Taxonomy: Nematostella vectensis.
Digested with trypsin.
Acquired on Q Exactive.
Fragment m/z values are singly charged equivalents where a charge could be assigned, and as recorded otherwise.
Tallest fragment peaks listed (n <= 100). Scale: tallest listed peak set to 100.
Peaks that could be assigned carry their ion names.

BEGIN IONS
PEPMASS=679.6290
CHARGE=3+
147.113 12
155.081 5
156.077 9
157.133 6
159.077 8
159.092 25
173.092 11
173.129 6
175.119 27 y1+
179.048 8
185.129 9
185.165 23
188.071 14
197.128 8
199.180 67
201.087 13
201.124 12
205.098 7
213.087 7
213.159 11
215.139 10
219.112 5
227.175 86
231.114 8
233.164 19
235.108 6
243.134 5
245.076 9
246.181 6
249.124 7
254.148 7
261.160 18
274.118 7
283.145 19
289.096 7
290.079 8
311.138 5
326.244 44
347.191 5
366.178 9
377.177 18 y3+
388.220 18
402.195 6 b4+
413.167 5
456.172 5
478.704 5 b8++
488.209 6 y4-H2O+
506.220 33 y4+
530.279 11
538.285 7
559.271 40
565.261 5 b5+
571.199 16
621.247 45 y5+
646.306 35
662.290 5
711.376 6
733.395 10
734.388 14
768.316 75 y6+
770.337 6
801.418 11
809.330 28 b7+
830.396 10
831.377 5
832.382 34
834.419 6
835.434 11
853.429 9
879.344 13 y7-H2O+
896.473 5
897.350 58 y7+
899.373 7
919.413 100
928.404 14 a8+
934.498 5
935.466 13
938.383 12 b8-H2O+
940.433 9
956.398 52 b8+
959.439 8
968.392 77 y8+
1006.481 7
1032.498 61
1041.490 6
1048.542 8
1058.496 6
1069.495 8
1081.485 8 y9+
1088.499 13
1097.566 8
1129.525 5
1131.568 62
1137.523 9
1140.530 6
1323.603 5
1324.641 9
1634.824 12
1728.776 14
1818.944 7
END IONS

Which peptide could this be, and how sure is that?
SGKEYDEFLAEFDESDR (firm)

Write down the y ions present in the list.
y1, y3, y4, y5, y6, y7, y8 and y9.

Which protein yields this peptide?
Coactosin-like protein (NEMVEDRAFT_v1g170922, A7SI89), residues 43 to 59.

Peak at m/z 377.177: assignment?
The signal at m/z 377.177 corresponds to y3+, namely the last 3 residues (SDR), charge 1+.

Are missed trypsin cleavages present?
Missed cleavages: 1; C-terminal to K3.